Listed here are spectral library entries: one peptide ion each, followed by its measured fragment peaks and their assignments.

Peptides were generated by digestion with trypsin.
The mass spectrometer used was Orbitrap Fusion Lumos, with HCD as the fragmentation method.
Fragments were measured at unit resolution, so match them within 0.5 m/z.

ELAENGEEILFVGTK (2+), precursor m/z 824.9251
200.13 ... 30.20
201.09 ... 71.33
215.18 ... 100.00 "a2"
243.10 ... 79.35 "b2"
244.13 ... 28.97
263.22 ... 31.18
296.16 ... 32.53 "b3-H2O"
305.19 ... 93.91 "y3"
314.12 ... 36.11 "b3"
327.19 ... 33.22
404.28 ... 76.52 "y4"
412.10 ... 33.62
413.10 ... 26.75
430.14 ... 31.41
551.34 ... 90.32 "y5"
552.34 ... 31.85 "y5 iso1"
596.40 ... 28.09 "b6-H2O"
597.32 ... 28.14 "b6-NH3"
664.45 ... 88.66 "y6"
665.39 ... 38.80 "y6 iso1"
777.51 ... 57.75 "y7"
778.54 ... 34.79 "y7 iso1"
803.60 ... 31.09
865.49 ... 31.65
906.60 ... 74.73 "y8"
907.61 ... 31.00 "y8 iso1"
924.37 ... 31.79
978.50 ... 28.65
1035.61 ... 37.97 "y9"
1092.60 ... 86.87 "y10"
1093.58 ... 58.96 "y10 iso1"
1189.68 ... 28.20 "y11-NH3"
1205.73 ... 26.81
1206.72 ... 96.77 "y11"
1207.69 ... 88.13 "y11 iso1"
1318.68 ... 28.49 "y12-NH3"
1335.77 ... 57.44 "y12"
1336.70 ... 45.92 "y12 iso1"
1406.84 ... 37.34 "y13"
1407.75 ... 33.71 "y13 iso1"
Conf.: almost certain

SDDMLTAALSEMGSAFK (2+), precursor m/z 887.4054
247.13 ... 12.46
318.10 ... 100.00 "b3"
319.06 ... 16.27
365.18 ... 13.46 "y3"
373.12 ... 21.35
401.28 ... 11.87
449.16 ... 20.95 "b4"
452.17 ... 13.06 "y4"
509.29 ... 32.45 "y5"
545.16 ... 12.49
558.01 ... 13.83
559.01 ... 13.68
562.21 ... 15.61 "b5"
563.31 ... 12.68
603.22 ... 12.87
614.36 ... 12.43
616.19 ... 13.70
630.34 ... 11.97
640.45 ... 26.93 "y6"
641.41 ... 22.27
642.28 ... 14.82
654.81 ... 12.15
684.68 ... 12.76
769.31 ... 16.32 "y7"
770.42 ... 12.88
787.41 ... 14.94 "b8-H2O"
856.48 ... 47.27 "y8"
857.38 ... 26.29 "y8 iso1"
869.70 ... 21.94
969.56 ... 40.23 "y9"
970.51 ... 20.75 "y9 iso1"
1040.60 ... 47.27 "y10"
1041.58 ... 23.25 "y10 iso1"
1111.52 ... 38.38 "y11"
1112.53 ... 22.41 "y11 iso1"
1212.63 ... 57.42 "y12"
1213.65 ... 40.04 "y12 iso1"
1214.67 ... 21.25
1325.68 ... 16.39 "y13"
1326.77 ... 13.59 "y13 iso1"
Conf.: almost certain

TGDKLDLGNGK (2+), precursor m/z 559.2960
159.13 ... 13.88 "b2"
204.13 ... 33.11 "y2"
226.16 ... 15.91
244.18 ... 21.30
274.15 ... 17.65 "b3"
283.18 ... 12.29
301.21 ... 13.91 "y3-NH3"
318.28 ... 13.38 "y3"
340.21 ... 12.29
358.30 ... 11.34
375.26 ... 26.38 "y4"
402.22 ... 19.19 "b4"
414.37 ... 16.94
422.94 ... 42.66 "y8 2+"
471.43 ... 20.22
480.45 ... 31.29 "y9 2+"
488.32 ... 55.35 "y5"
489.30 ... 13.77 "y5 iso1"
497.33 ... 18.81 "b5-H2O"
508.98 ... 52.94 "y10 2+"
515.35 ... 22.30 "b5"
537.50 ... 13.83
541.59 ... 22.41
542.29 ... 12.68
550.62 ... 91.94 "precursor-H2O 2+"
551.37 ... 27.96
586.34 ... 14.47 "y6-NH3"
603.35 ... 78.40 "y6"
604.36 ... 21.49 "y6 iso1"
630.33 ... 40.53 "b6"
631.37 ... 18.45 "b6 iso1"
698.44 ... 10.74 "y7-H2O"
699.40 ... 16.09 "y7-NH3"
716.43 ... 100.00 "y7"
717.41 ... 34.97 "y7 iso1"
743.41 ... 19.11 "b7"
800.48 ... 14.89 "b8"
844.53 ... 21.37 "y8"
845.53 ... 10.97 "y8 iso1"
959.60 ... 16.66 "y9"
Conf.: almost certain